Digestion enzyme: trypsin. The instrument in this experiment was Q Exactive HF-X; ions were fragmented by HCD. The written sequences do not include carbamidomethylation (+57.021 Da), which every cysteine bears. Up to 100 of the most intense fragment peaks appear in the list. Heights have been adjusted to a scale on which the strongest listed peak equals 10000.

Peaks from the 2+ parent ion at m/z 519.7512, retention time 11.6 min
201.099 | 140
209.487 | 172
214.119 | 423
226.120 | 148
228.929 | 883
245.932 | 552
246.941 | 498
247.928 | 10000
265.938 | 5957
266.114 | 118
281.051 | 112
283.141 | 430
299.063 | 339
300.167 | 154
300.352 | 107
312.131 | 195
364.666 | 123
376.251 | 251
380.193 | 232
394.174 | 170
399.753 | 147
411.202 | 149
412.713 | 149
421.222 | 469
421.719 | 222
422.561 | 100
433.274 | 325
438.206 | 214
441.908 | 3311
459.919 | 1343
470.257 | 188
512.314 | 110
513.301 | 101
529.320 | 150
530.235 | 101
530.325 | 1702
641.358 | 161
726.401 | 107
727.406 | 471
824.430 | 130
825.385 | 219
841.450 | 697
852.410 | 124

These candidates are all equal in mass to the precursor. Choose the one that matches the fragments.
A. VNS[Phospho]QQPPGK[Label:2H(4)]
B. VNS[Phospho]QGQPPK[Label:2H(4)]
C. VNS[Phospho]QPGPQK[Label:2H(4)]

The answer is VNS[Phospho]QPGPQK[Label:2H(4)], option C. Matched b and y fragment ions: 3 for A, 3 for B and 5 for C.

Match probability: 99%
Annotated peaks:
214.119	b2
283.141	b3-H3PO4
376.251	y3
411.202	b4-H3PO4
421.222	y8-H3PO4++
433.274	y4
513.301	y5-NH3
530.325	y5
641.358	y6-NH3
727.406	y7-H3PO4
825.385	y7
841.450	y8-H3PO4